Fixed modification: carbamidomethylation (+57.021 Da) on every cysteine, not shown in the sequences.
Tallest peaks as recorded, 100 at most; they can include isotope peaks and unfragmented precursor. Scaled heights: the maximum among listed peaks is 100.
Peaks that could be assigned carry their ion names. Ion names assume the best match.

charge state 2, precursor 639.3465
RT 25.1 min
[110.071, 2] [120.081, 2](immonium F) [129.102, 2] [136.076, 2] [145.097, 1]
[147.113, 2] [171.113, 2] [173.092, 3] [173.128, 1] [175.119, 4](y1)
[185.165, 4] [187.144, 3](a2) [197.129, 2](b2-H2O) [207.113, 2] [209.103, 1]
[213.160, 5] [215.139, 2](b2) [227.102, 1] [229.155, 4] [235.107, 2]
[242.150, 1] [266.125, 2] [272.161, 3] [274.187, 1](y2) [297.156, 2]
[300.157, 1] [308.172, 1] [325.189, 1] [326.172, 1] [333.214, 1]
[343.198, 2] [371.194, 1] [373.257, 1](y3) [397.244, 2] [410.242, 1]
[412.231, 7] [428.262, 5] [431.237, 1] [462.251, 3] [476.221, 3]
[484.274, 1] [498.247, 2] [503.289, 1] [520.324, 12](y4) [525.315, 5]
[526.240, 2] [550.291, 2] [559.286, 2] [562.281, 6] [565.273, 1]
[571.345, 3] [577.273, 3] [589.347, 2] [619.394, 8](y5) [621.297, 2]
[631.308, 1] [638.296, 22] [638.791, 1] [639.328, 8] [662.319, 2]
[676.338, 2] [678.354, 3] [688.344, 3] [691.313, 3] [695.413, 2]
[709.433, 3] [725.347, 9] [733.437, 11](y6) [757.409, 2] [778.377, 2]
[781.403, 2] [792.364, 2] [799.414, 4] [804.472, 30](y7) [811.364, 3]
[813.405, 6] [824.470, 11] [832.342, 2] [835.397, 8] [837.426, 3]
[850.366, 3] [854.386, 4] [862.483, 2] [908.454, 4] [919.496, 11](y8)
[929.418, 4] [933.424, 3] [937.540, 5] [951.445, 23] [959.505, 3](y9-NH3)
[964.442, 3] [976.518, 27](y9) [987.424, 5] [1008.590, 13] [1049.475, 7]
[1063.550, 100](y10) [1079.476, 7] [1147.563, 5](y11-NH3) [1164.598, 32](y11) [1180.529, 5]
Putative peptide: ITSGDANVFVVR
Match confidence: 99%
Not ruled out: none
Mass error: +0.7 ppm
Matched intensity: 46%
Backbone bonds with an ion: 11 of 11
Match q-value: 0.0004
Protein match: Activator of Hsp90 ATPase AHSA1-like N-terminal domain-containing protein (PPAR00522_LOCUS17442, A0A7S0VB29)
Observed mass: 1276.678 Da
Stretches of unproven order: none

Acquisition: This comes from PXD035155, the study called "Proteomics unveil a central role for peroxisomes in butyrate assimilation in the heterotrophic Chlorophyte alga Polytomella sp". The sample derives from Polytomella sp. SAG 198.80. Experimental condition: strain: SAG 198.80; material: cells; medium: HAP medium with acetate (1 gC/L); time: exponential growth phase. Cleaved with trypsin. MS used: Q Exactive HF.